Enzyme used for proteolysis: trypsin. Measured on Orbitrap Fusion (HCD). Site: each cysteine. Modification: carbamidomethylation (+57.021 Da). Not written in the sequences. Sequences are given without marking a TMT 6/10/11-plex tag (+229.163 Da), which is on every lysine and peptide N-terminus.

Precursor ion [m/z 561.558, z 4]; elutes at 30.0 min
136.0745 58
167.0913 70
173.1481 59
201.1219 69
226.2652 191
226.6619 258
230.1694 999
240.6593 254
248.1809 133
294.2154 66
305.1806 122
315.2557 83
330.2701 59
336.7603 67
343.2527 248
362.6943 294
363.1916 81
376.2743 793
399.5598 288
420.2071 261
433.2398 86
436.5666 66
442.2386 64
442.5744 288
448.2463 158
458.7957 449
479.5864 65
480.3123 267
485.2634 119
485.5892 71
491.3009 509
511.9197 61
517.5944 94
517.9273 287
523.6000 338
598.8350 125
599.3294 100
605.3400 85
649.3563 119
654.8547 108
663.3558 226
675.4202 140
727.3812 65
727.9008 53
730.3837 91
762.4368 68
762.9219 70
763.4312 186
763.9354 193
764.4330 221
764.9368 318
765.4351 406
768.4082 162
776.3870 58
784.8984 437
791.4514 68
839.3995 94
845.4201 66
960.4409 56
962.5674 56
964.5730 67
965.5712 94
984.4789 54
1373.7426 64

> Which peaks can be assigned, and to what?
230.1694 [whole tag]; 240.6593 [b2++]; 305.1806 [b3++]; 315.2557 [a1]; 343.2527 [b1]; 362.6943 [b4++]; 376.2743 [y1]; 399.5598 [b6+++]; 420.2071 [b5++]; 442.5744 [b7+++]; 480.3123 [b2]; 485.2634 [b8+++]; 491.3009 [y2]; 523.6000 [b9+++]; 598.8350 [b6++]; 663.3558 [b7++]; 675.4202 [y4]; 727.3812 [b8++]; 776.3870 [b9-NH3++]; 784.8984 [b9++]; 839.3995 [b5]

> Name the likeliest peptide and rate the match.
LHEDDKEQDIADK (0.99)

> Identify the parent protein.
Solute carrier family 12 member 2 (SLC12A2, P55011), residues 1113 to 1125.

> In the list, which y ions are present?
y1, y2 and y4.

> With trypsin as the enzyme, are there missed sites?
Uncut after K6; total 1.

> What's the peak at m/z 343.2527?
It is b1 at m/z 343.2527: the first residue (L), charge 1+.